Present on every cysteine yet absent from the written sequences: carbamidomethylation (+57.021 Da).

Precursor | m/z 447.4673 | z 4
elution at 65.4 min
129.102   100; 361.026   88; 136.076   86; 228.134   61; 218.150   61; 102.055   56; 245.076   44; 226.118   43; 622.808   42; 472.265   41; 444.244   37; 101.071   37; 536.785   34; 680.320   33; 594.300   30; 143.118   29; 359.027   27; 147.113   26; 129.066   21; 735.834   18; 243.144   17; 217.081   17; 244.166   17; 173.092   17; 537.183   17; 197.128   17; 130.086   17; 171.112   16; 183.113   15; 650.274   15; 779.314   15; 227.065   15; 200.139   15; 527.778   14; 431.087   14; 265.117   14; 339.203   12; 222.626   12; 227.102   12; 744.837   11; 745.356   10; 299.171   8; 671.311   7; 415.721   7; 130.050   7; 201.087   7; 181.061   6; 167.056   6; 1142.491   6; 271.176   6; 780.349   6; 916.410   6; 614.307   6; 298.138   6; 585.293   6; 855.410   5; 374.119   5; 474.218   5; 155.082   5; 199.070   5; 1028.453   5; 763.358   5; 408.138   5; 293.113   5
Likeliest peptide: GAVAEDGDELRTEPEAK
Reliability: 99%
Alternative assignments: n/a
Calculated mass: 1785.8381 Da
Matched intensity: 63%
Protein's organism: Homo sapiens
Precursor neutral mass: 1785.840 Da
Residues whose order the peaks leave open: G1-A2, R11-E13, P14-E15
Peak annotations: y1 147.113 | y2 218.150 | y4 444.244 | y4^2 222.626 | y7^2 415.721 | y8^2 472.265 | y9^2 536.785 | y10^2 594.300 | y11^2 622.808 | y12^2 680.320 | y13^2 744.837 | b2 129.066 | b3 228.134 | b4 299.171 | y1-18 129.102 | y1-17 130.086 | y9-18^2 527.778 | y10-18^2 585.293 | y12-18^2 671.311 | y13-18^2 735.834 | a2 101.071 | a3 200.139 | a4 271.176 | internal AV-28 143.118 | internal AV 171.112 | internal AE-28 173.092 | internal AE 201.087 | internal ED-28 217.081 | internal ED-18 227.065 | internal EP 227.102 | internal ED 245.076 | internal PEA 298.138 | imm. E 102.055

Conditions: Sample organism: Homo sapiens. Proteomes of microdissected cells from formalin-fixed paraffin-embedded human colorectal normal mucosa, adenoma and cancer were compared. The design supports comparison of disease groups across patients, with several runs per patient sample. The proteins had been digested by trypsin. The experiment used HCD for fragmentation.